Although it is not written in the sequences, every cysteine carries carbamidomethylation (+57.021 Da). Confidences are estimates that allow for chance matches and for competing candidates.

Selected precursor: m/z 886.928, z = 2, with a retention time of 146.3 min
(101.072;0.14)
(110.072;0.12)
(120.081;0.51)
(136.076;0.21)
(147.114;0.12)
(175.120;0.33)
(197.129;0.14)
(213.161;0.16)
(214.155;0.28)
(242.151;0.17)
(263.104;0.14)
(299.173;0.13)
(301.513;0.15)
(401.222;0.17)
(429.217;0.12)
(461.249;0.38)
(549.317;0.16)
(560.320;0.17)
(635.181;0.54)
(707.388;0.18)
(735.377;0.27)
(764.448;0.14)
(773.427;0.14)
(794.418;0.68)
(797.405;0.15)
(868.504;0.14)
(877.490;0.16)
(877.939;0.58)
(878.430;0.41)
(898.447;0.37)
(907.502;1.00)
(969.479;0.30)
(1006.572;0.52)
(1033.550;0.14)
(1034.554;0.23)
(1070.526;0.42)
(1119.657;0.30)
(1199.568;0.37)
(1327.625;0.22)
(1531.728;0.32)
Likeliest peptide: QLGFQETAYGEFLNR
Confidence: good, 90%
Modifications: none; Molecular formula: C80H117N21O25; Calculated mass: 1771.8529 Da; Share of listed intensity explained: 47%; Bond coverage: 10 of 14; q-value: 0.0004; Precursor neutral mass: 1771.841 Da; Order not fixed by the main ion series: Q1-L2, G10-E11, F12-N14
Identified fragments:
877.939 → parent-H2O²⁺
120.081 → imm(F)
1070.526 → y9
878.430 → parent-NH3²⁺
898.447 → y7
1199.568 → y10
175.120 → y1
1531.728 → y13
969.479 → y8
214.155 → a2
735.377 → y6
1327.625 → y11
136.076 → imm(Y)
242.151 → b2
549.317 → y4
101.072 → a1
299.173 → b3
429.217 → b4-NH3

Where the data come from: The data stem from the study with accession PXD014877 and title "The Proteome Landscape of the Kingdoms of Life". A survey of the proteomes of about 100 taxonomically diverse organisms from all kingdoms of life (bacteria, archaea, protists, fungi, plants, animals), measured with one standardized workflow using a microstructured chromatography column. Eukaryotic digests were split into 8 high-pH reversed-phase fractions, while prokaryotes were measured as single runs. The data are used to compare proteome composition across species and to train peptide property prediction. The sample: organism: Gallus gallus; fraction: high-pH fraction 7. The proteins underwent trypsin digestion. Tandem mass spectra were obtained on Q Exactive by means of HCD fragmentation.